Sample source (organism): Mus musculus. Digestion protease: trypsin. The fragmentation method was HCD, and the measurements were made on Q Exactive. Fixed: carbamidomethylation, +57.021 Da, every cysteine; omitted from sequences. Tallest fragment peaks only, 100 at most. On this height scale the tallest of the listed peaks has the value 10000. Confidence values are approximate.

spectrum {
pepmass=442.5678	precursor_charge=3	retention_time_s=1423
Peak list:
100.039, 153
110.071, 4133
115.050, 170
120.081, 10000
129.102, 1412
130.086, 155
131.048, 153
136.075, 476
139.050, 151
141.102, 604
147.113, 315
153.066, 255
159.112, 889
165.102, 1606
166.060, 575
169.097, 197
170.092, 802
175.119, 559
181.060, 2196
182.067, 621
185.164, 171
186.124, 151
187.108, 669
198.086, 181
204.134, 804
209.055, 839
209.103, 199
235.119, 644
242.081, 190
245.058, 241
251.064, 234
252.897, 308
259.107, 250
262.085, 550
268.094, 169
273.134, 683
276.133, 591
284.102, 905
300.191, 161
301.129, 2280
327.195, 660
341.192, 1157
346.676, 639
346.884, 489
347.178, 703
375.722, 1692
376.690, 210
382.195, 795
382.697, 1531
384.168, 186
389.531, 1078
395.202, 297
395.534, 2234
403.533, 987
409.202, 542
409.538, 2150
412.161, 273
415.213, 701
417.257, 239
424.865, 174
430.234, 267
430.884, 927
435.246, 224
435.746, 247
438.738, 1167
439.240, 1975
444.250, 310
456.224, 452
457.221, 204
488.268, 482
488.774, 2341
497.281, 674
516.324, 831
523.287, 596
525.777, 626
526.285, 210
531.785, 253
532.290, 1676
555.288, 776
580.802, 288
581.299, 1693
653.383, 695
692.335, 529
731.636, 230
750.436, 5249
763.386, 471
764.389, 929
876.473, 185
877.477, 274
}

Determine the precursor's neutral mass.
Subtract 1.00728 from the m/z and multiply the result by 3: 1324.682 Da.

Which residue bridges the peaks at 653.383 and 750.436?
The gap amounts to 97.053; the matching residue is proline (P) at residue mass 97.053.

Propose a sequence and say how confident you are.
FQYHPHVK(+114.04)R
Chance of being right: 99%
Could also be: none

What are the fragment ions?
120.081  F immonium
750.436  y5
110.071  H immonium
581.299  y8-NH3++
375.722  y5++
516.324  y3
653.383  y4
327.195  y4++
525.777  y7++
276.133  b2
175.119  y1
136.075  Y immonium
444.250  y6++
259.107  b2-NH3
417.257  y2

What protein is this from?
DDB1- and CUL4-associated factor 13 (Dcaf13, Q6PAC3), residues 381 to 389.